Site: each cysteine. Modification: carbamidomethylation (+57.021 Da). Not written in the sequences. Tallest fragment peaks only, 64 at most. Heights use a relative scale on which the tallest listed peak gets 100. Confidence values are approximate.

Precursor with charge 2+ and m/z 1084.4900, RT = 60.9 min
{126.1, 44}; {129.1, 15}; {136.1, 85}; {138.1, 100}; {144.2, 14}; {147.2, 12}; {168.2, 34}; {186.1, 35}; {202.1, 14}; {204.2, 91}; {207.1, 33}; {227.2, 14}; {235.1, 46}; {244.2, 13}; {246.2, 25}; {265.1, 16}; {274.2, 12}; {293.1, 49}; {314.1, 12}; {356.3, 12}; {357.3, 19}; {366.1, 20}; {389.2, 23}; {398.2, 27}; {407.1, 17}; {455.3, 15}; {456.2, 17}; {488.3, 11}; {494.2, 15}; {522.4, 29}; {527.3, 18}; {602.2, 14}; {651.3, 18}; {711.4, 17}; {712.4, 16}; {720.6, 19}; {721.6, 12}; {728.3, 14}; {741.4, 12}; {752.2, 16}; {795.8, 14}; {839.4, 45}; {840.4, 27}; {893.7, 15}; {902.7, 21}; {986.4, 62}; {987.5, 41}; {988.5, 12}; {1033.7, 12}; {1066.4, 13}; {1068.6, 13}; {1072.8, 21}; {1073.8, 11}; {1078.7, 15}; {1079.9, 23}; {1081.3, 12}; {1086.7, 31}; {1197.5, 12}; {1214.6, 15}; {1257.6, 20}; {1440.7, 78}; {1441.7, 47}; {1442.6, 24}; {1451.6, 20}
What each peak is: {"147.2": "y1", "246.2": "y2", "522.4": "y4", "651.3": "y5", "752.2": "y6", "839.4": "y7", "986.4": "y8", "1214.6": "y10", "1440.7": "y12", "235.1": "b2", "398.2": "b3", "527.3": "b4", "728.3": "b6", "129.1": "y1-H2O", "357.3": "y3-H2O", "1197.5": "y10-NH3", "1066.4": "b9-NH3", "207.1": "a2", "136.1": "Imm-Y", "840.4": "y7 M+1", "987.5": "y8 M+1", "1441.7": "y12 M+1"}
Possible identities: {"AYYENSPQ[Deamidated]Q[Deamidated]VFSTEFEVK": "90%"}
Chemical formula: C99H138N20O35 | Mass error: +1.0 ppm | Bonds covered: 12 of 17 | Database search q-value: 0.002 | Protein match: Complement C3 (C3, P01024) | Protein's organism: Homo sapiens | Measured neutral mass: 2166.965 Da

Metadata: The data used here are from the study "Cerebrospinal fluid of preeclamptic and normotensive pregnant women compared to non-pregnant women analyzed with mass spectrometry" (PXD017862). Biological source: Homo sapiens. CSF (1 mL) taken before anesthetic administration, centrifuged within one hour, stored at -80 °C; label-free LC-MS/MS on an Orbitrap Fusion Lumos. Sample conditions: material: cerebrospinal fluid. Proteins were cut into peptides with trypsin. Acquisition: HCD on Orbitrap Fusion Lumos. Fragment m/z values are accurate only to about 0.5.